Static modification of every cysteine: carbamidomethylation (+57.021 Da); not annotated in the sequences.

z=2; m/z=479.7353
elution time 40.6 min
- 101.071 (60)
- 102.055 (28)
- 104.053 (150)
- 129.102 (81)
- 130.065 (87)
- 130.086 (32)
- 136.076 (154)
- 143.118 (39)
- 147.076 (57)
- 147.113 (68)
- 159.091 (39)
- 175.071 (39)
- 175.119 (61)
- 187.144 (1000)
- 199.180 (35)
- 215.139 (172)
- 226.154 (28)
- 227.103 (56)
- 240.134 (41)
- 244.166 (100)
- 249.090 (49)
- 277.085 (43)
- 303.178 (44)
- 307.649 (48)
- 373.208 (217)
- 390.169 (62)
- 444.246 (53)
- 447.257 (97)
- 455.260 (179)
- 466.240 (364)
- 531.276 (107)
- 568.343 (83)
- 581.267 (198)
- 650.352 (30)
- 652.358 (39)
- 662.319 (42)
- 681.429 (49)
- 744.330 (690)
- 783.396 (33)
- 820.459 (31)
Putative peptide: TLYDYGAR
Probability correct: 0.99
Also possible: nothing close
Modified residues: none
Matched intensity: 56%
Backbone bonds with an ion: 5 of 7
Protein's organism: Marchantia polymorpha
Measured neutral mass: 957.456 Da
Matched peaks:
- 101.071 (60) = unknown
- 102.055 (28) = unknown
- 104.053 (150) = unknown
- 129.102 (81) = unknown
- 130.065 (87) = unknown
- 130.086 (32) = unknown
- 136.076 (154) = imm. Y
- 143.118 (39) = unknown
- 147.076 (57) = unknown
- 147.113 (68) = unknown
- 159.091 (39) = unknown
- 175.071 (39) = unknown
- 175.119 (61) = y1+
- 187.144 (1000) = a2+
- 199.180 (35) = unknown
- 215.139 (172) = b2+
- 226.154 (28) = unknown
- 227.103 (56) = unknown
- 240.134 (41) = unknown
- 244.166 (100) = unknown
- 249.090 (49) = unknown
- 277.085 (43) = unknown
- 303.178 (44) = y3+
- 307.649 (48) = unknown
- 373.208 (217) = unknown
- 390.169 (62) = unknown
- 444.246 (53) = unknown
- 447.257 (97) = unknown
- 455.260 (179) = unknown
- 466.240 (364) = y4+
- 531.276 (107) = unknown
- 568.343 (83) = unknown
- 581.267 (198) = y5+
- 650.352 (30) = unknown
- 652.358 (39) = unknown
- 662.319 (42) = unknown
- 681.429 (49) = unknown
- 744.330 (690) = y6+
- 783.396 (33) = unknown
- 820.459 (31) = unknown

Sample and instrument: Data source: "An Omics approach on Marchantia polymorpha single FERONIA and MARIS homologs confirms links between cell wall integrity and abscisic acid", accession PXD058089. The sample analysed here came from Marchantia polymorpha. Recorded for this sample: run type: fraction series; material: thallus with rhizoids; pooled conditions: Tak-1, Tak-2, Mpfer-1, Mpmri-1; extract: strong cation exchange fractionation; fraction: SCX fraction 6. Cleavage enzyme: trypsin. Precursors were fragmented using HCD; instrument: Q Exactive Plus.